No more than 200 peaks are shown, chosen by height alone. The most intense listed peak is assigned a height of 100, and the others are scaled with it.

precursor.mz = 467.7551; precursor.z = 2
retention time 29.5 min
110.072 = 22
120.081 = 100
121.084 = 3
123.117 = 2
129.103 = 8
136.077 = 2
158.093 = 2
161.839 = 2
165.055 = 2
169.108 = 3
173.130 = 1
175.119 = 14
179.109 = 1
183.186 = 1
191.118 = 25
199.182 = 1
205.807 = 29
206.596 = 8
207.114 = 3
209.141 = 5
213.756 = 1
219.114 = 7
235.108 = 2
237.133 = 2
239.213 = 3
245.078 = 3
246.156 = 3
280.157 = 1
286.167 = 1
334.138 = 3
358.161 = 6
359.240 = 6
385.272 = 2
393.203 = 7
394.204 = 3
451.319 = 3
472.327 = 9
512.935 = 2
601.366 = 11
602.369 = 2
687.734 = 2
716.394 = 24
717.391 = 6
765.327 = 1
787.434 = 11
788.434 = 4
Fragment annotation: 120.08 immonium F; 121.08 immonium F M+1; 158.09 y1-NH3; 175.12 y1; 191.12 a2; 219.11 b2; 245.08 int. DE; 246.16 y2; 334.14 b3; 358.16 int. DEL; 359.24 y3; 472.33 y4; 601.37 y5; 602.37 y5 M+1; 716.39 y6; 717.39 y6 M+1; 787.43 y7; 788.43 y7 M+1
Call: FADELIAR, 99%
Mods: none; Formula: C42H67N11O13; Precursor error: +3.9 ppm; Bonds covered: 7 of 7; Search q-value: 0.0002; From protein: Cell division protein FtsZ 2 (ftsZ2, Q8U3E3); Protein positions: 214-221; Taxon: Pyrococcus furiosus; Precursor neutral mass: 933.496 Da

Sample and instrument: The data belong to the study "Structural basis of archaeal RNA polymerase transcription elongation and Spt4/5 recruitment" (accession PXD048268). This sample is of Pyrococcus furiosus origin. The sample: material: His-tag affinity eluate from cell lysate; genotype: His-tagged rpoD (RNA polymerase subunit D); treatment: pulldown bait: His-tagged RNA polymerase; time: 12 hours growth; medium: half-strength SME with yeast extract, peptone, pyruvate; setting: 95 °C, anaerobic. Protein cleavage by trypsin. Spectrometer: Q Exactive HF.